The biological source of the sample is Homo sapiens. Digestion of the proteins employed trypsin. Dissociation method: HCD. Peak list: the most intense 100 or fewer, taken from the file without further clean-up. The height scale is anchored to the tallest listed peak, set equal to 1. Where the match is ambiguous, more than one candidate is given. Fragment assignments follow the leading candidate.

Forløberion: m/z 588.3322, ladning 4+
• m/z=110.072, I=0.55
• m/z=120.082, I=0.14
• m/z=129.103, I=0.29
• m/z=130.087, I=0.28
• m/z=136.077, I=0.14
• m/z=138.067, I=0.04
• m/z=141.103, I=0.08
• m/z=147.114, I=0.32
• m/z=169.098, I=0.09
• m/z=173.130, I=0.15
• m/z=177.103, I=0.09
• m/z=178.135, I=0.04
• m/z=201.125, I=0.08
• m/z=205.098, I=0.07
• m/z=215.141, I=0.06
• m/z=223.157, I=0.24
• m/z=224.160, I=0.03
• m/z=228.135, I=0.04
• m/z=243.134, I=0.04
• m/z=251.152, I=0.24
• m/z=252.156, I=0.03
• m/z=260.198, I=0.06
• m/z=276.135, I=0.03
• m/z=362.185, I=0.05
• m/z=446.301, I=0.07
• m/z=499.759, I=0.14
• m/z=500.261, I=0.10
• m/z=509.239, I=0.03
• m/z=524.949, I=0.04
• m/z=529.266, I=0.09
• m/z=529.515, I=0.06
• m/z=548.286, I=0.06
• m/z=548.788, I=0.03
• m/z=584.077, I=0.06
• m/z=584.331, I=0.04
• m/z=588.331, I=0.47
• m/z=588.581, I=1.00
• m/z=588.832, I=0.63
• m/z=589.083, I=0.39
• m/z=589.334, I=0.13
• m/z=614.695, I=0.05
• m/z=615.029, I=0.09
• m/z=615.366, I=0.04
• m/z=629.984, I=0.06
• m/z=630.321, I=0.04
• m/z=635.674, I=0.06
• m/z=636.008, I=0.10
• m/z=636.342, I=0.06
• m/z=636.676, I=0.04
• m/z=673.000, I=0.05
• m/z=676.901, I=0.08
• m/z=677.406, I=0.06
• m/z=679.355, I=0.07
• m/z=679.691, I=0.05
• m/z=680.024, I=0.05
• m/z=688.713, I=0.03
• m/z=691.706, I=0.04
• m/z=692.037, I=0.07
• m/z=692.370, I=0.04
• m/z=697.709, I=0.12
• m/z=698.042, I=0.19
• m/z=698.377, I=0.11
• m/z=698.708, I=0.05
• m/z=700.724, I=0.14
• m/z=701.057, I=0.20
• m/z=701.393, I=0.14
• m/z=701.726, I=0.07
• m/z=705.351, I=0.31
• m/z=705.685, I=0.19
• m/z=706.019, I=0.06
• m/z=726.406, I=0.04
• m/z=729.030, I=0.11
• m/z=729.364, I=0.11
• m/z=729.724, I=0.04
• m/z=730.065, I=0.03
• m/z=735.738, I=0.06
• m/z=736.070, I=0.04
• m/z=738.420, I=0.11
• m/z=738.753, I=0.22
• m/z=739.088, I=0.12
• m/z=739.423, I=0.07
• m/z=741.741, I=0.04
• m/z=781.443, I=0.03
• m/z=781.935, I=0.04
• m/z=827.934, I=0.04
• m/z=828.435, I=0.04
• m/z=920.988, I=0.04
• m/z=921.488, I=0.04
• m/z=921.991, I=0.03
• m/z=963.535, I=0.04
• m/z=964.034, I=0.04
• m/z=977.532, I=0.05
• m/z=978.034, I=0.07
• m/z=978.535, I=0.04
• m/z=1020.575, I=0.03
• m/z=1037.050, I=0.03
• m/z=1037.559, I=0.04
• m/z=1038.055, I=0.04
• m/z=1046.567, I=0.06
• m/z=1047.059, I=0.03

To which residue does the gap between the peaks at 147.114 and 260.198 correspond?
The gap equals 113.084 and corresponds to leucine or isoleucine (L/I), which has a residue mass of 113.084.

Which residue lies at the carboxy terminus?
K = lysine.

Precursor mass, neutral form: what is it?
2349.300 Da. Working: subtract the proton mass 1.00728 from the m/z, then multiply by 4.

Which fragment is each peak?
110.072 is imm(H); 129.103 is y1-H2O; 130.087 is y1-NH3; 136.077 is imm(Y); 147.114 is y1; 173.130 is internal SL-CO; 201.125 is internal SL; 215.141 is y4-NH3++; 223.157 is a2; 224.160 is a2 13C; 228.135 is internal LN; 243.134 is internal LE; 251.152 is b2; 252.156 is b2 13C; 260.198 is y2; 362.185 is b3-H2O; 446.301 is y4; 499.759 is b8++; 500.261 is b8++ 13C; 509.239 is b4; 548.286 is b9++; 548.788 is b9++ 13C; 584.077 is precursor-NH3++++; 584.331 is precursor-NH3++++ 13C; 588.331 is precursor++++; 588.581 is precursor++++ 13C; 588.832 is precursor++++ 13C2; 589.083 is precursor++++ 13C3; 614.695 is y16+++; 615.029 is y16+++ 13C; 615.366 is y16+++ 13C2; 635.674 is b16+++; 636.008 is b16+++ 13C; 636.342 is b16+++ 13C2; 636.676 is b16+++ 13C3; 676.901 is y12++; 677.406 is y12++ 13C; 697.709 is b18+++; 698.042 is b18+++ 13C; 698.377 is b18+++ 13C2; 698.708 is b18+++ 13C3; 700.724 is y18+++; 701.057 is y18+++ 13C; 701.393 is y18+++ 13C2; 701.726 is y18+++ 13C3; 738.420 is y19+++; 738.753 is y19+++ 13C; 739.088 is y19+++ 13C2; 739.423 is y19+++ 13C3; 1037.050 is b18-H2O++; 1037.559 is b18-H2O++ 13C; 1038.055 is b18-H2O++ 13C2

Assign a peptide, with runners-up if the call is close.
HLEEGRLYPPLNTIRDVSLK
Confidence in the match: very strong

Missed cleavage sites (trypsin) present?
2, C-terminal to R6 and R15.

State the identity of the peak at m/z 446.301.
m/z 446.301 represents y4, namely the last 4 residues (VSLK), charge 1+.

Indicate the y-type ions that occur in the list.
y1, y2, y4, y12, y16, y18 and y19.

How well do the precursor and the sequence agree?
We calculate m/z 588.3274, so the error is +8.2 ppm.